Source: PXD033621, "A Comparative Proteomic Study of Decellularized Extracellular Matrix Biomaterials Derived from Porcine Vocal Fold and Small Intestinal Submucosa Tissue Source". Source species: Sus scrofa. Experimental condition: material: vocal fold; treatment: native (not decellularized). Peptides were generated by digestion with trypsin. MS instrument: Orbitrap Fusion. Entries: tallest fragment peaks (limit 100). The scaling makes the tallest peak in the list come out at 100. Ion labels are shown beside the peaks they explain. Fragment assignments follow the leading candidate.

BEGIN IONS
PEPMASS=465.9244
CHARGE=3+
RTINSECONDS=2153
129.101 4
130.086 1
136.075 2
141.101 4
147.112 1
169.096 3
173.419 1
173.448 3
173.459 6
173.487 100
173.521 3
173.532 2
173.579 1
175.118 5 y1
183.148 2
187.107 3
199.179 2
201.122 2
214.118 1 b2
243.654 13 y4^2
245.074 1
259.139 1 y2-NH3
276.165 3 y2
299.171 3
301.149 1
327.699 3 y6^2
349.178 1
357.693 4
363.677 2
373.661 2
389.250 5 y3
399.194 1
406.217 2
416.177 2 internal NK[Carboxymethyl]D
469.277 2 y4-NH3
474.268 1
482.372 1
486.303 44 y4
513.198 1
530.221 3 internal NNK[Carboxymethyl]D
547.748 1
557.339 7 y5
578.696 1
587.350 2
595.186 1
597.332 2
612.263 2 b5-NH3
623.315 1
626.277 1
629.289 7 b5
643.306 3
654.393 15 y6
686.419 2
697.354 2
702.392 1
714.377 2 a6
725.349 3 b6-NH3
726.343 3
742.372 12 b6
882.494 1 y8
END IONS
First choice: VNNK[Carboxymethyl]DLPAPITR - 70%